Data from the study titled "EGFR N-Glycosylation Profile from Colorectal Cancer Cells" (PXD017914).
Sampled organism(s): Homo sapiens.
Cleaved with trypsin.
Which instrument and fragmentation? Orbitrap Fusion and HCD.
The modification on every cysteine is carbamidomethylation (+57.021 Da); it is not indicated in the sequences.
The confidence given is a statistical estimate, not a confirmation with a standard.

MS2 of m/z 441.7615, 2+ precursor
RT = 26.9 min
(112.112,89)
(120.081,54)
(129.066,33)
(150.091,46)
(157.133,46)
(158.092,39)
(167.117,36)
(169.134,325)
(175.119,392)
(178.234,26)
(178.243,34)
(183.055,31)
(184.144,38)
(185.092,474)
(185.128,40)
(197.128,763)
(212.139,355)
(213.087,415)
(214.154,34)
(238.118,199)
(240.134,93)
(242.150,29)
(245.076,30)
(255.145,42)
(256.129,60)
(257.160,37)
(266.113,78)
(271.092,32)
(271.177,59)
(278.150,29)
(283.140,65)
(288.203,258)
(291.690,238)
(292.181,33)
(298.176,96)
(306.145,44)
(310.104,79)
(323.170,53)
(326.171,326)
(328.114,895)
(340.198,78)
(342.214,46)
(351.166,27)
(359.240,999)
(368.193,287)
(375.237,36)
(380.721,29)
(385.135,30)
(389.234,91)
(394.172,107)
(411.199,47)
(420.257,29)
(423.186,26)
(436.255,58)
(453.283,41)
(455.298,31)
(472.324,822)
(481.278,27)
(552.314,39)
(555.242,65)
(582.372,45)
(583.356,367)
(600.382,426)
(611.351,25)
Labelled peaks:
158.092  y1-NH3+
175.119  y1+
255.145  a3+
266.113  b3-NH3+
271.177  y2-NH3+
283.140  b3+
288.203  y2+
292.181  y5-NH3++
394.172  b4-NH3+
411.199  b4+
455.298  y4-NH3+
472.324  y4+
583.356  y5-NH3+
600.382  y5+
Interpretation: APNQALLR
Est. probability: 0.85
Not ruled out: APNQLALR [0.10]
The peaks leave doubt about the order of one residue pair.
PTMs: none
Formula: C38H67N13O11
Monoisotopic mass: 881.5083 Da
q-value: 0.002
Taxon: Homo sapiens
Neutral mass: 881.508 Da
Order taken from the database: A1-N3, A5-L6